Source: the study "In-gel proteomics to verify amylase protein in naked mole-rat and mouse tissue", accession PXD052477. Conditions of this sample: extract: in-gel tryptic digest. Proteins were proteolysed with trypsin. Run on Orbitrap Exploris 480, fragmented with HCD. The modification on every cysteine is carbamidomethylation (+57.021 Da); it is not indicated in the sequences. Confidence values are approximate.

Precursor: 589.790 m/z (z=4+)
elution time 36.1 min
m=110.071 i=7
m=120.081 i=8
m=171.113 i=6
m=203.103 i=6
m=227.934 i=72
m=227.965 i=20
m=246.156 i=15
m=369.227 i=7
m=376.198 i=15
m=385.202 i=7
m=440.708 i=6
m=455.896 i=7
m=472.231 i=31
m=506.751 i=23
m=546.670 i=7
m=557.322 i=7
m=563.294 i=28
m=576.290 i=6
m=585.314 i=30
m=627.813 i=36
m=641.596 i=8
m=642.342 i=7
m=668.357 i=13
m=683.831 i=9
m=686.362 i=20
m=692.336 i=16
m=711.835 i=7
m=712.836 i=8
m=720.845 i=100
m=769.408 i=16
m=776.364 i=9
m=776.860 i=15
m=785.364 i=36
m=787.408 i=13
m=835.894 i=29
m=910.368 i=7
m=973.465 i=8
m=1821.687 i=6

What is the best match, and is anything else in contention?
RWELTTEGEEIAREGSHEAR
P(correct): 0.99
Not ruled out: none in contention

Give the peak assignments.
ion	m/z
y2	246.156
y7	785.364
y9^2+	506.751
y10^2+	563.294
y11^2+	627.813
y12^2+	692.336
y13^2+	720.845
y15^2+	835.894
b3	472.231
b4	585.314
b5	686.362
b6	787.408
b8	973.465
y12-NH3^2+	683.831
y13-H2O^2+	711.835
y14-H2O^2+	776.364
y14-NH3^2+	776.860
b5-H2O	668.357
b6-H2O	769.408
b6-H2O^2+	385.202
a4	557.322
int. TT	203.103
Imm-H	110.071

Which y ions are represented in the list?
y2, y7, y9, y10, y11, y12, y13 and y15.

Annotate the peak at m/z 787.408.
For m/z 787.408, the assignment is b6: the first 6 residues (RWELTT), charge 1+.

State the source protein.
Phenylalanine--tRNA ligase alpha subunit (Farsa, A0AAX6QFI4, Heterocephalus glaber), residues 60 to 79; it is shared, with other genes numbering 1.

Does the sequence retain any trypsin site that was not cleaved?
The count is 2, after R1 and R13.